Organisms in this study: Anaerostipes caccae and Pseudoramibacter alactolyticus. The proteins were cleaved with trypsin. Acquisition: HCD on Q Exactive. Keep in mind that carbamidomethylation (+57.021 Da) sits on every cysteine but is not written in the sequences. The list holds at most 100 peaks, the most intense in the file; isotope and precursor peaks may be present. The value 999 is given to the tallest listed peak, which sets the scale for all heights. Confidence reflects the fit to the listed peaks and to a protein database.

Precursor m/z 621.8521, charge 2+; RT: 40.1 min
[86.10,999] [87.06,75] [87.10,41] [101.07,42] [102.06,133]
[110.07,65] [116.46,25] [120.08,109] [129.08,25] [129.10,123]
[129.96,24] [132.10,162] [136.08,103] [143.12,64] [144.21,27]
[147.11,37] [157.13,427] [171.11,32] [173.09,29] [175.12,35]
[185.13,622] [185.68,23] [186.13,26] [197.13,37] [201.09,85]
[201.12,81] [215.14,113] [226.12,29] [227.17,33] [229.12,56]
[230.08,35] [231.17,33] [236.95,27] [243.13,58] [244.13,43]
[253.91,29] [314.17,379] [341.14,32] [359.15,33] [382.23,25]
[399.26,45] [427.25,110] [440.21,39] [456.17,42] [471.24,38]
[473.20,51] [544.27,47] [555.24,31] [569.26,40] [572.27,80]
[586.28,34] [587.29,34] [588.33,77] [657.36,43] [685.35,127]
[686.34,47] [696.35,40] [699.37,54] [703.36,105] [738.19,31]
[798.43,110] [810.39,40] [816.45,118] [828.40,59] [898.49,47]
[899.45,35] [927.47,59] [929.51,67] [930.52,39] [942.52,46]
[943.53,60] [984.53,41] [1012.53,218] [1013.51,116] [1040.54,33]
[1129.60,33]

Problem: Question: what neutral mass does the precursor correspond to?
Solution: (m/z − 1.00728) × 2 = 1241.690 Da.

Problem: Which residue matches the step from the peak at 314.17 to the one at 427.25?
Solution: With a residue mass of 113.08, leucine or isoleucine (L/I) matches the gap of 113.08.

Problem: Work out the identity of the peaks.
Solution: imm. L/I = 86.10, imm. N = 87.06, imm. L/I iso1 = 87.10, imm. E = 102.06, y1 = 132.10, a2 = 157.13, AE-28 internal = 173.09, b2 = 185.13, b2 iso1 = 186.13, AE internal = 201.09, LD-28 internal = 201.12, EL-28 internal = 215.14, LL internal = 227.17, LD internal = 229.12, DN internal = 230.08, y2 = 231.17, EL internal = 243.13, DK internal = 244.13, b3 = 314.17, DKD internal = 359.15, a4 = 399.26, b4 = 427.25, DKDN internal = 473.20, y5 = 588.33, y6-18 = 685.35, y6-17 = 686.34, y6 = 703.36, y7-18 = 798.43, y7 = 816.45, b8 = 898.49, y8 = 929.51, y8 iso1 = 930.52, a9 = 984.53, b9 = 1012.53, y9-18 = 1040.54, y10 = 1129.60

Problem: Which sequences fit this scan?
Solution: LAELLDKDNVL
Estimated confidence: 99%
Runners-up: nothing close

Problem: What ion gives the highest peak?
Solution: You are looking at imm. L/I at m/z 86.10, which corresponds to the immonium ion of leucine or isoleucine.

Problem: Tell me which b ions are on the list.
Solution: b2, b3, b4, b8 and b9.

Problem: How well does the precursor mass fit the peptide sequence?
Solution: Calculated m/z 621.8506 implies an error of +2.4 ppm.

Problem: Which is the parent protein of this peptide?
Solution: Electron transfer flavoprotein small subunit (etfB, E6MI06, Pseudoramibacter alactolyticus), residues 256 to 266.